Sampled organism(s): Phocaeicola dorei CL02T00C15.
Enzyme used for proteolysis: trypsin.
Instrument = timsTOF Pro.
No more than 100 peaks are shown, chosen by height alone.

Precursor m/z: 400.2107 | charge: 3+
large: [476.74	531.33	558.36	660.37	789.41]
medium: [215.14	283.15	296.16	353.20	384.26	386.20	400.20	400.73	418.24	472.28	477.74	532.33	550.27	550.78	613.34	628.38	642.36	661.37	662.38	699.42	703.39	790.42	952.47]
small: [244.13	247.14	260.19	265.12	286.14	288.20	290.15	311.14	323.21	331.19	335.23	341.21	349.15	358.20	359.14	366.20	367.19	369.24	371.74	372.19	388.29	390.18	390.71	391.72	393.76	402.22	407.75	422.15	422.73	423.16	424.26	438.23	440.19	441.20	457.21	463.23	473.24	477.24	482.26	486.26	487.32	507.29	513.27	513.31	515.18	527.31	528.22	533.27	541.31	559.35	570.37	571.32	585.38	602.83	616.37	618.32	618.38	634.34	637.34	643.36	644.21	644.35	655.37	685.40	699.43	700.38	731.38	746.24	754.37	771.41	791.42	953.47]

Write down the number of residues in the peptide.
9 amino acid residues.

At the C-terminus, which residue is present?
Residue: arginine (R).

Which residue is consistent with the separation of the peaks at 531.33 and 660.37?
The gap amounts to 129.04; the matching residue is glutamate (E) at residue mass 129.04.

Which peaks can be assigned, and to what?
y6 (789.41) | y5 (660.37) | y7++ (476.74) | y4 (531.33) | y5 isotope (661.37) | y8++ (550.27) | y7 (952.47) | y8++ isotope (550.78) | y3 (418.24) | y6-H2O++ (386.20) | y6 isotope (790.42) | y5 2nd isotope (662.38) | y4 isotope (532.33) | y5-H2O (642.36) | y7 isotope (953.47) | int(YEE) (422.15) | int(ELKD) (486.26) | y6 2nd isotope (791.42) | y2 (290.15) | y7++ isotope (477.24) | b2 (247.14) | y6-H2O (771.41) | y4-H2O (513.31)

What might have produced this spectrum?
- VFYEELKDR	0.99

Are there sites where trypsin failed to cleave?
The peptide has 1, after K7.

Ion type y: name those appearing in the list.
y2, y3, y4, y5, y6, y7 and y8.

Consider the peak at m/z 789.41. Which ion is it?
The peak at m/z 789.41 is the ion y6, which here means the last 6 residues (EELKDR), charge 1+.

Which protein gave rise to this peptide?
Transglutaminase domain-containing protein (RVH45_23580, A0AAE4LZI8), residues 132 to 140 (not unique: other genes encoding it, 8).